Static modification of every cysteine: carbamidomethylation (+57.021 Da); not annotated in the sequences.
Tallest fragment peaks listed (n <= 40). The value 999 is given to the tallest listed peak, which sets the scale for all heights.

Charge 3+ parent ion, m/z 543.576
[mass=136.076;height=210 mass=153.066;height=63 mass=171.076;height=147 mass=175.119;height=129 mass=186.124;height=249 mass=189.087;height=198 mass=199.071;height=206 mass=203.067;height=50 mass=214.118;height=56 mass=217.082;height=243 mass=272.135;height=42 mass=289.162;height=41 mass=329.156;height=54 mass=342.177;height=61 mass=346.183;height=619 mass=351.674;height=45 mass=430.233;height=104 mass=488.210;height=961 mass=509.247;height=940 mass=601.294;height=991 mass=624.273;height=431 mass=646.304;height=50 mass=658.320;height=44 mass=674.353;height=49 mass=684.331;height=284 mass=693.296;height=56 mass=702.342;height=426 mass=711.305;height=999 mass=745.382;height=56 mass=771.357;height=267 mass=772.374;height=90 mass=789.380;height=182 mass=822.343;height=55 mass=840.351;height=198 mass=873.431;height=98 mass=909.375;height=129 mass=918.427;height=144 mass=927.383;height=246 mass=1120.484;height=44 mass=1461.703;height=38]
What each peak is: 175.119 y1, 289.162 y2, 346.183 y3, 509.247 y4, 624.273 y5, 711.305 y6, 840.351 y7, 927.383 y8, 272.135 b2, 488.210 b4, 601.294 b5, 702.342 b6, 351.674 b6++, 789.380 b7, 1120.484 b10, 329.156 y3-NH3, 693.296 y6-H2O, 822.343 y7-H2O, 909.375 y8-H2O, 684.331 b6-H2O, 771.357 b7-H2O, 171.076 TS-H2O internal, 189.087 TS internal, 199.071 DT-H2O internal, 203.067 SD internal, 217.082 DT internal, 136.076 imm. Y
First choice: RDTDITSESDYGNR
Conf.: near certain, 99%
Modified residues: none | Formula: C64H101N21O29 | Monoisotopic mass: 1627.7074 Da | Share of listed intensity explained: 88% | Organism: Homo sapiens | Neutral mass: 1627.706 Da

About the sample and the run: Derived from Homo sapiens. Peptides were produced with trypsin as the protease. Which fragmentation method? HCD.